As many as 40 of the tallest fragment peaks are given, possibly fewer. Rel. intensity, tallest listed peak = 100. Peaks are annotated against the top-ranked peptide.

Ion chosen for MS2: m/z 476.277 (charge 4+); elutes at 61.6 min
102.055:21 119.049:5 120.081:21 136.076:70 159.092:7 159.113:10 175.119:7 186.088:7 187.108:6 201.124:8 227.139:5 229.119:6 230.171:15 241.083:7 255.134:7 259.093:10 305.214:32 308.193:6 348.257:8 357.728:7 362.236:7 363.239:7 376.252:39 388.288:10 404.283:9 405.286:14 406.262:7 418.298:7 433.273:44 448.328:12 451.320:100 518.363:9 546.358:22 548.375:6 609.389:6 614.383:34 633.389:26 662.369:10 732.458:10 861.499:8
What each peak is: 451.320 [y_1] | 136.076 [imm(Y)] | 433.273 [b_2] | 376.252 [b_1] | 614.383 [y_2] | 305.214 [tag ion] | 633.389 [b_4] | 546.358 [b_3] | 102.055 [imm(E)] | 259.093 [internal-EE] | 732.458 [b_5] | 159.113 [internal-SV-28] | 518.363 [a_3] | 861.499 [b_6] | 348.257 [a_1] | 201.124 [internal-IS] | 186.088 [internal-AN] | 241.083 [internal-EE-18] | 187.108 [internal-SV] | 229.119 [internal-VE]
First choice: [TMTpro]-AGISVEEANIYK[TMTpro], very strong, 99%
Chemical formula: C73[13C]14H142N16[15N]4O26
Calculated monoisotopic mass: 1901.0755 Da
Observed mass: 1901.079 Da
Residues whose order the peaks leave open: E7-I10

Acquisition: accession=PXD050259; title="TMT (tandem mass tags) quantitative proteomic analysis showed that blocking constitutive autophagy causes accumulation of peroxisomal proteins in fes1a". Organism: Arabidopsis thaliana. Sample details: material: seedlings; medium: MS solid medium. enzyme=trypsin. Fragmentation by HCD; spectra measured on Q Exactive HF.